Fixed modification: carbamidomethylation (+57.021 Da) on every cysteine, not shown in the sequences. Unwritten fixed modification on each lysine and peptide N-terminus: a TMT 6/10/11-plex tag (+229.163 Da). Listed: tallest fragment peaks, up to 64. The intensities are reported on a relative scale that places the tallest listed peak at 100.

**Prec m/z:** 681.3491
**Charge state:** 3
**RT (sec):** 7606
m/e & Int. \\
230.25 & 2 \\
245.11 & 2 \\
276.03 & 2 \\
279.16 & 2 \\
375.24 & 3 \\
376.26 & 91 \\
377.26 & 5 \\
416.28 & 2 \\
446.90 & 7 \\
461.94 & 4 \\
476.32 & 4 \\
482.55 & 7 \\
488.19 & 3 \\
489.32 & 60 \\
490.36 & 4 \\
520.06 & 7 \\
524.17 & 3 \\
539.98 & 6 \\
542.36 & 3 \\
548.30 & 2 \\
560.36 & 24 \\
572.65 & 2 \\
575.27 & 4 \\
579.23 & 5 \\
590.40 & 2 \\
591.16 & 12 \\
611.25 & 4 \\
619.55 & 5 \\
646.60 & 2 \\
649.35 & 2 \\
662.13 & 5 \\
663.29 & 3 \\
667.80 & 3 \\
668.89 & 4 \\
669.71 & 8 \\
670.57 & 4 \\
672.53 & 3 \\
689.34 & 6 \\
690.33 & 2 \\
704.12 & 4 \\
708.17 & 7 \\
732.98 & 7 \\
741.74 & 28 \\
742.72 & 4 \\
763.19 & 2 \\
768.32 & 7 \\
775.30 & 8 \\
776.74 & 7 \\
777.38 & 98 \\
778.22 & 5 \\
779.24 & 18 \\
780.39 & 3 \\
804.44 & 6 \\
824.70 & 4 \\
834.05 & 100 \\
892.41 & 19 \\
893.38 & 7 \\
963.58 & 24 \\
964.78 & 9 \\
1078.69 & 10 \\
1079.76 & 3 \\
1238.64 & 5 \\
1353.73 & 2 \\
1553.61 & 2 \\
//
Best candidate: WYEALADCDEALK
P(correct): 0.99
PTMs: only the fixed ones
Matched intensity: 77%
Bonds covered: 12 of 12
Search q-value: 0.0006
From protein: Hsp70-Hsp90 organizing protein 2 (PAPYR_10873, A0ABQ8U510)
Residues: 642-654
Neutral mass: 2041.025 Da
Order not fixed by the main ion series: none
Fragment annotation: 376.26 -> y1, 377.26 -> y1 isotope, 416.28 -> b1, 489.32 -> y2, 490.36 -> y2 isotope, 542.36 -> y3-H2O, 560.36 -> y3, 579.23 -> b2, 667.80 -> y10²⁺, 689.34 -> y4, 708.17 -> b3, 741.74 -> b10²⁺, 768.32 -> b11-H2O²⁺, 777.38 -> b11²⁺, 779.24 -> b4, 780.39 -> b4 isotope, 804.44 -> y5, 834.05 -> b12²⁺, 892.41 -> b5, 893.38 -> b5 isotope, 963.58 -> b6, 1078.69 -> b7, 1079.76 -> b7 isotope, 1238.64 -> b8, 1353.73 -> b9, 1553.61 -> b11

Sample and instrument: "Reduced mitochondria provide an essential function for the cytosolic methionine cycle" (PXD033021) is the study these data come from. The sample analysed here came from Paratrimastix pyriformis. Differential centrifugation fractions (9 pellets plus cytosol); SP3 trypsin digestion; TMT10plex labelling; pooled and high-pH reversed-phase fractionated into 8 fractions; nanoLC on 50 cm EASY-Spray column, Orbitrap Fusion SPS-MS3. The sample: material: cells; tmt channels: differential centrifugation subcellular fractions (LOPIT). The sample was digested using trypsin. Peptides were fragmented with CID and the spectra were recorded on Orbitrap Fusion. Fragment masses are of low resolution, good to about 0.5 m/z.